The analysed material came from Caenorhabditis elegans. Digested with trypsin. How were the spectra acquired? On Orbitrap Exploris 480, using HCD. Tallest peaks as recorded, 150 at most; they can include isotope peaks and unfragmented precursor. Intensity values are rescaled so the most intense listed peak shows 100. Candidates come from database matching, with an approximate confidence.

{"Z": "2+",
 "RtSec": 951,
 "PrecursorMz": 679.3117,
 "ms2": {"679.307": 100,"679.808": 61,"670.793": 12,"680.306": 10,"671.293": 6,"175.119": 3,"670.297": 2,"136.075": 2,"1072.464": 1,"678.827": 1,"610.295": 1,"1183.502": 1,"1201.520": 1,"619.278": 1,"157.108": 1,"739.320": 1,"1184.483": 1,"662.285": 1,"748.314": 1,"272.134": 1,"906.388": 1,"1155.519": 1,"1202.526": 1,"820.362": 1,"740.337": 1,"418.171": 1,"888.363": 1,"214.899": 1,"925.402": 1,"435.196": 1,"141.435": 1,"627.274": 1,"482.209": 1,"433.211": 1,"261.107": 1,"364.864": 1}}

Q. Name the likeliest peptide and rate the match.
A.
1. REFGEEASYNR - 0.99

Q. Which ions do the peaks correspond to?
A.
  679.307 parent 2+
  679.808 parent 2+ 13C
  670.793 parent-NH3 2+
  680.306 parent 2+ 13C2
  671.293 parent-NH3 2+ 13C
  175.119 y1
  670.297 parent-H2O 2+
  136.075 imm. Y
  1072.464 y9
  610.295 y5
  1183.502 b10
  1201.520 y10
  619.278 b5
  157.108 y1-H2O
  1184.483 y10-NH3
  748.314 b6
  272.134 y2-NH3
  906.388 b8
  1202.526 y10 13C
  925.402 y8
  435.196 y3-NH3
  433.211 b3

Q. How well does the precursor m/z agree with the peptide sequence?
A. The error is +2.2 ppm relative to the theoretical m/z of 679.3102.

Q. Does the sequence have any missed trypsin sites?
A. The missed-cleavage count is 1, with no cut after R1.

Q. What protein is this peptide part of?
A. Probable replication factor A 73 kDa subunit (rpa-1, Q19537), residues 186 to 196.